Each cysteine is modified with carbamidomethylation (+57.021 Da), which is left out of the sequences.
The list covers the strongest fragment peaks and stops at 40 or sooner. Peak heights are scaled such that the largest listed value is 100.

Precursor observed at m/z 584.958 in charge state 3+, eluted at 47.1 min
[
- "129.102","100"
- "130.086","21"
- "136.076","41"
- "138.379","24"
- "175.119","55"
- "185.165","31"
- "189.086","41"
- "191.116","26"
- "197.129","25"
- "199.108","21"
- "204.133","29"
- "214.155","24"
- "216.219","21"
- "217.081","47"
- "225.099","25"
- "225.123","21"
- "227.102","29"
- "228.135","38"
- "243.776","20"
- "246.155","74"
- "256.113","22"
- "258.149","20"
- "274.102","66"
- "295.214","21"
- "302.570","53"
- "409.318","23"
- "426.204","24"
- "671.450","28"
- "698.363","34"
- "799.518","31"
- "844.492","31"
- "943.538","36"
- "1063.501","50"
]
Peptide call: SEGVAFVTYTHISDAR
How sure: good, 90%
Next best: nothing close
Modified residues: none | Calculated monoisotopic mass: 1751.8479 Da | Share of listed intensity explained: 41% | Backbone bonds with an ion: 6 of 15 | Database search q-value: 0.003 | Source protein: RRM domain-containing protein (ASPBRDRAFT_327532, A0A1L9U8A6) | Organism: Aspergillus brasiliensis | Measured neutral mass: 1751.852 Da | Residues whose order the peaks leave open: S1-E2, V4-V7, T8-T10, H11-D14
Interpreted peaks:
136.076: immonium Y
175.119: y1
189.086: a2
217.081: b2
228.135: int. GVA
246.155: y2
274.102: b3
426.204: b5-H2O
698.363: y6
1063.501: y9

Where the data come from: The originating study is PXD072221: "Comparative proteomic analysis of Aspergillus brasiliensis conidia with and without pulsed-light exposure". The sample under study is from Aspergillus brasiliensis CBS 101740. The proteins underwent trypsin digestion. For these measurements the instrument was Q Exactive HF.